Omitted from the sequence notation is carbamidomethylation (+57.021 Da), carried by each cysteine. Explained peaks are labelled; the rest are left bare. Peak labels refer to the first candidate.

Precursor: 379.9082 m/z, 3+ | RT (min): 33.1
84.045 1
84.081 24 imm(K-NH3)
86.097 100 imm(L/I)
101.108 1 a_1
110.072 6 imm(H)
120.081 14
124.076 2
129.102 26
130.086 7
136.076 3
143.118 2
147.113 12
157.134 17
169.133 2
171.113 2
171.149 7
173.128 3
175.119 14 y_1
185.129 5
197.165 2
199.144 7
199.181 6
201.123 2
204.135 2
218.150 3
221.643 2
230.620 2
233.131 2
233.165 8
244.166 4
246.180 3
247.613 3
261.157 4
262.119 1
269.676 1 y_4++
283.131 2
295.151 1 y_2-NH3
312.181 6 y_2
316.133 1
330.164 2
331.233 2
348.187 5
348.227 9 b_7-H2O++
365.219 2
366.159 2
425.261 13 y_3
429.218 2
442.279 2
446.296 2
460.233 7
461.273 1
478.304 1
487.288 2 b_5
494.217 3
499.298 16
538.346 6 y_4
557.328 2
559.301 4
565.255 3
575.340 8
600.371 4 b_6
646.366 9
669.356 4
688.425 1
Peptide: KLGTSLILHR - 0.99
Mods: none
Theoretical neutral mass: 1136.7030 Da
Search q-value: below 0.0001
Residues whose order the peaks leave open: K1-S5

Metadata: The sample was prepared from Myxococcus xanthus DK 1622. The sample: strain: DK1622 derivative. enzyme=trypsin. Instrument for these spectra: Q Exactive.